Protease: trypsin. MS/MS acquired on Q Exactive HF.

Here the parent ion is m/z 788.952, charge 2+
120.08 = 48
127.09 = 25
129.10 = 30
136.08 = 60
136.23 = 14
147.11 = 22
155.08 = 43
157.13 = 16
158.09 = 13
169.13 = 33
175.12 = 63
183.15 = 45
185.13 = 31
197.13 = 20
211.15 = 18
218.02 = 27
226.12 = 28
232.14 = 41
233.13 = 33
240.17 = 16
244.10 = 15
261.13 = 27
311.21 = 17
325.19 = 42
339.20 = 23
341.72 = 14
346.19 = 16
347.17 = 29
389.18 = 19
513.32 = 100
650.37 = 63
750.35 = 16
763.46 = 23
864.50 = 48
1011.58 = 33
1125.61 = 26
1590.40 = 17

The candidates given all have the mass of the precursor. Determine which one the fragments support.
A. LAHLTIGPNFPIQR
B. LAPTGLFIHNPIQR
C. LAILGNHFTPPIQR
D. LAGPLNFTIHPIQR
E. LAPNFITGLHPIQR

D fits best. Totals of matched b and y ions: 3 for A, 3 for B, 3 for C, 9 for D and 5 for E.

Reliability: 99%
Peak assignments: 120.08: imm F | 127.09: int GP-CO | 155.08: int GP | 157.13: a2 | 158.09: y1-NH3 | 175.12: y1 | 183.15: int PL-CO | 185.13: b2 | 211.15: int PL | 226.12: int AGP | 311.21: a4 | 325.19: int PLN | 339.20: b4 | 513.32: y4 | 650.37: y5 | 763.46: y6 | 864.50: y7 | 1011.58: y8 | 1125.61: y9